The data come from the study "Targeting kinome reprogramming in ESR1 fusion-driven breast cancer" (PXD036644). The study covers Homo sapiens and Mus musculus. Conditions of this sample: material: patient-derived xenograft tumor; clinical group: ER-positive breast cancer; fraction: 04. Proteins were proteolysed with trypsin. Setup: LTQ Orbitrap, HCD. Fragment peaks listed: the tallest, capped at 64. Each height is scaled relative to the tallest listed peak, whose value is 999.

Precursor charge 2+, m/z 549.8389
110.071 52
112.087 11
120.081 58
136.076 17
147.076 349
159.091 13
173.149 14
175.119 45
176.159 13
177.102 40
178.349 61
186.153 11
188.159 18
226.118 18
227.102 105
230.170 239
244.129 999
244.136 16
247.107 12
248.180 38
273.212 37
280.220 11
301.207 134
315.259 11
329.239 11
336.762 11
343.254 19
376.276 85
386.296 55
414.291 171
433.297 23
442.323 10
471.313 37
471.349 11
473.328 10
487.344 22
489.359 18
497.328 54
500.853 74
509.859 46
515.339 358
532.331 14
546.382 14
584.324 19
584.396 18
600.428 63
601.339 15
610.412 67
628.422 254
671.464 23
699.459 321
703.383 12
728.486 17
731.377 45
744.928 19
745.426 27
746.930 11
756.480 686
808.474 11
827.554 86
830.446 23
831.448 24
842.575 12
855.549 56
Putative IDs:
1. (+229.16)-AITIAGVPQ - very strong
Molecular formula: C47[13C]4H88N11[15N]O14
Theoretical neutral mass: 1097.6647 Da
Mass error: -1.4 ppm
Share of listed intensity explained: 80%
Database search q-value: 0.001
Specificity: one end was not made by the enzyme
Fragment assignments: 147.076 y1; 244.129 y2; 301.207 b1; 414.291 b2; 515.339 b3; 628.422 b4; 699.459 b5; 756.480 b6; 855.549 b7; 226.118 y2-H2O; 227.102 y2-NH3; 497.328 b3-H2O; 610.412 b4-H2O; 273.212 a1; 386.296 a2; 487.344 a3; 600.428 a4; 671.464 a5; 728.486 a6; 827.554 a7; 230.170 cleaved tag